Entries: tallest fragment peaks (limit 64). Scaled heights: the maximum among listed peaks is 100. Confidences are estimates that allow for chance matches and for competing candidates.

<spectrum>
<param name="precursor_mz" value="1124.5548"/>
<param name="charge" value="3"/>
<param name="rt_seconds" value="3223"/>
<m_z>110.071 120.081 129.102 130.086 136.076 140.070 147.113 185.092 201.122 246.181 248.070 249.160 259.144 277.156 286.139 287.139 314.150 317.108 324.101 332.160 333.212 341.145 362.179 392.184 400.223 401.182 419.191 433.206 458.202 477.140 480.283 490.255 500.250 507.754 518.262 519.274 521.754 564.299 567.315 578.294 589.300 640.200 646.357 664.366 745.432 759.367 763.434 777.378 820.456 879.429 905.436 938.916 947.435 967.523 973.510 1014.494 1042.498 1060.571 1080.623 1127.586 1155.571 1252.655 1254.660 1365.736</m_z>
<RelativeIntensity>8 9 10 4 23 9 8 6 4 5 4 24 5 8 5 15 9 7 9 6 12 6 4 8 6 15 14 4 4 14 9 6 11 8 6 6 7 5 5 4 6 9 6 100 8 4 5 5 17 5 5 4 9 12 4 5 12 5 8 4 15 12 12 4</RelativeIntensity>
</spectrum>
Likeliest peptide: LYDEKQQHIVYC[+57.0215]SNDLLGDLFGVPSFSVK (99%)
Modified residues: carbamidomethylation on C12
Chemical formula: C153H231N37O47S
Calculated monoisotopic mass: 3370.6544 Da
Explained intensity: 79%
Backbone bonds with an ion: 20 of 28
Precursor neutral mass: 3370.643 Da
Order not fixed by the main ion series: L1-Y2, E4-Q6, Y11-D15, G18-D19
Matched peaks: {"664.366": "y6", "249.160": "a2", "136.076": "immonium Y", "820.456": "y8", "1155.571": "b9", "419.191": "int. PSFS", "477.140": "int. C[+57.0215]SND", "1042.498": "b8", "1252.655": "y12", "967.523": "y9", "333.212": "y3", "1254.660": "b10", "129.102": "y1-H2O", "480.283": "y4", "947.435": "b15++", "314.150": "int. PSF-H2O", "120.081": "immonium F", "324.101": "int. YC[+57.0215]", "392.184": "b3", "277.156": "b2", "745.432": "y7-H2O", "147.113": "y1", "110.071": "immonium H", "1080.623": "y10", "317.108": "int. SND", "521.754": "b8++", "185.092": "int. PS", "646.357": "y6-H2O", "518.262": "int. PSFSV", "332.160": "int. PSF", "259.144": "b2-H2O", "905.436": "b7", "567.315": "y5", "286.139": "int. LGD", "1014.494": "a8", "777.378": "b6", "246.181": "y2", "763.434": "y7", "759.367": "b6-H2O", "1127.586": "a9", "433.206": "int. GDLF", "248.070": "int. C[+57.0215]S", "1365.736": "y13", "938.916": "b15-NH3++", "130.086": "y1-NH3", "578.294": "b9++"}

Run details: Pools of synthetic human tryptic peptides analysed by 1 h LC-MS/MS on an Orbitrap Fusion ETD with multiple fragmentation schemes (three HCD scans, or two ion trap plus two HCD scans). The sample: run type: standard. MS/MS fragmentation: HCD. The sample consists of synthetic peptides.